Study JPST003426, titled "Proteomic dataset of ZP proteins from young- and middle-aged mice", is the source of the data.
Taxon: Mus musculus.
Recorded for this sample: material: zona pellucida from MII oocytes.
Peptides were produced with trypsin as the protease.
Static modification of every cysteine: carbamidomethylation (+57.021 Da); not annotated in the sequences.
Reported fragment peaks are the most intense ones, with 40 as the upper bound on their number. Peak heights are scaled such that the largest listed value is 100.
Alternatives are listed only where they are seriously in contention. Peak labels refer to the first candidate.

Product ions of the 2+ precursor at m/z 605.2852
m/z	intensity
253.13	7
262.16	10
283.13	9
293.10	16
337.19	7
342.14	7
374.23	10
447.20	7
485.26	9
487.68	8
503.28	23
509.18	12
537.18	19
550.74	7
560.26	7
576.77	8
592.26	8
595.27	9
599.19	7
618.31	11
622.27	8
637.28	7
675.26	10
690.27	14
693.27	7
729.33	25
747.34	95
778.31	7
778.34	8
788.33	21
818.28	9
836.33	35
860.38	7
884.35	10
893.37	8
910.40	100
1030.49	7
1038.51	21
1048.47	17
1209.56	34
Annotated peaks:
283.13,b2-NH3+
374.23,y3+
447.20,y7-NH3++
485.26,y4-H2O+
503.28,y4+
576.77,y8++
592.26,b4+
618.31,y5+
690.27,b5-NH3+
729.33,y6-H2O+
747.34,y6+
836.33,b6+
893.37,y7-NH3+
910.40,y7+
Top hit: GK[+114.0317]YEDEINK (probable)
Modifications: glutarylation on K2
Mass error: -0.2 ppm
Matched intensity: 56%
Bonds covered: 6 of 8
Protein's organism: Mus musculus